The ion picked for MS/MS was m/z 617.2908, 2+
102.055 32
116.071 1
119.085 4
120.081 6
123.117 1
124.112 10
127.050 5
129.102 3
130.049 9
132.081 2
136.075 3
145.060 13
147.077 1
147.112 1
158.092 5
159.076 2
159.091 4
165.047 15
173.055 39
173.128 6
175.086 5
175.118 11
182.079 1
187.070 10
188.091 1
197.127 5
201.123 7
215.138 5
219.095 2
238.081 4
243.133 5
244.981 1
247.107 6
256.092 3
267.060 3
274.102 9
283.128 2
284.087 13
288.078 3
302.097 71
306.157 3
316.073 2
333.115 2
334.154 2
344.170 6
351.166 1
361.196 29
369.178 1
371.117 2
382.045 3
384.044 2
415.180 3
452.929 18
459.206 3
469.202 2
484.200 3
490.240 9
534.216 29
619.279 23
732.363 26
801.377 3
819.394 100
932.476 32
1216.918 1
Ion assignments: 175.12 y1 +R; 361.20 y2 +W; 490.24 y3 +E; 819.39 y6 +TLD; 932.48 y7 +I; 173.06 b2 +DG; 302.10 b3 +E; 415.18 b4 +I; 158.09 y1-NH3; 344.17 y2-NH3; 351.17 y5-NH3(2+); 801.38 y6-H2O; 284.09 b3-H2O; 145.06 a2; 274.10 a3; 159.08 GE-CO internal; 187.07 GE internal; 197.13 IT-H2O internal; 215.14 IT internal; 243.13 EI internal; 459.21 TLDE internal; 102.06 immonium E; 159.09 immonium W
Interpretation: DGEITLDEWR, probability 99%
Mods: none | Mass error: -0.2 ppm | Precursor neutral mass: 1232.567 Da

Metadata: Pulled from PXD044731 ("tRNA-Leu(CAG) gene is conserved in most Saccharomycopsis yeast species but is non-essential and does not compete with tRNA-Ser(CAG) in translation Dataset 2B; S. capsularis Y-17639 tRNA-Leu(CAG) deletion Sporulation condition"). This one is from Saccharomycopsis capsularis. The sample: strain: NRRL Y-17639; genotype: tRNA-Leu(CAG) deletion; material: cells; treatment: sporulation condition; medium: YM agar; time: 24 days at 25 °C. The enzyme used for digestion was trypsin. Instrument of acquisition: Q Exactive. Note that fragments of known charge are reported as if singly charged.